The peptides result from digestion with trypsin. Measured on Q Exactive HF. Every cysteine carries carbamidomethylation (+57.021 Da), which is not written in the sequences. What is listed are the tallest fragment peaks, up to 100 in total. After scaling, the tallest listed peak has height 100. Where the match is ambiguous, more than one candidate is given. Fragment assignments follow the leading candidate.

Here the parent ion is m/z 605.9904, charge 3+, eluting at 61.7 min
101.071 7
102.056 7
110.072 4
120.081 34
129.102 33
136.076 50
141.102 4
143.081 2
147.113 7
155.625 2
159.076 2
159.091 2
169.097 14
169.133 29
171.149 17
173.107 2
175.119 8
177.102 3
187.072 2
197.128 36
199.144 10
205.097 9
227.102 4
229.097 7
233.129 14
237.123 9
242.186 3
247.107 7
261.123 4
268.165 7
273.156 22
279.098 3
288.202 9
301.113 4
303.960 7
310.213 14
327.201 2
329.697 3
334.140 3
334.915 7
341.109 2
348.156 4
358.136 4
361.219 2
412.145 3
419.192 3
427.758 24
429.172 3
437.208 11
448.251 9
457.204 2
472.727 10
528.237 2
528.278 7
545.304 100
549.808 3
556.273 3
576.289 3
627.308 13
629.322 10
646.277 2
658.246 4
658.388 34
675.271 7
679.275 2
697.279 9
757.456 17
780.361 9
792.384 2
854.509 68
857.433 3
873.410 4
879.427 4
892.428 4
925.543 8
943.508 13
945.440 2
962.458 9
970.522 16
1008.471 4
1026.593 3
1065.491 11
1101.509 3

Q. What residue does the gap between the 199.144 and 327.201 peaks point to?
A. The separation is 128.057, consistent with glutamine (Q) at residue mass 128.059.

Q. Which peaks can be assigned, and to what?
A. y1 +R 175.119 | y3 +SV 361.219 | y4 +S 448.251 | y5 +P 545.304 | y5++ 273.156 | y6 +L 658.388 | y6++ 329.697 | y7 +V 757.456 | y8 +P 854.509 | y8++ 427.758 | y9 +A 925.543 | y10 +T 1026.593 | b2 +VV 199.144 | b3 +Q 327.201 | b5 +ND 556.273 | b6 +A 627.308 | b9 +YTA 962.458 | y5-NH3 528.278 | b8-H2O 873.410 | a2 171.149 | internal-AP-CO 141.102 | internal-DA-CO 159.076 | internal-AP 169.097 | internal-PV-CO 169.133 | internal-DA 187.072 | internal-PV 197.128 | internal-APV 268.165 | internal-NDA 301.113 | internal-PVL 310.213 | internal-QND 358.136 | internal-QNDA 429.172 | internal-VQND 457.204 | Imm-Q 101.071 | Imm-Y 136.076

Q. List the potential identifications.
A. VVQNDAYTAPVLPSSVR 0.99

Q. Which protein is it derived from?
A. Polymerase delta-interacting protein 3 (Poldip3, Q8BG81), residues 230 to 246.

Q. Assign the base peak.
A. m/z 545.304 represents y5, namely the last 5 residues (PSSVR), charge 1+.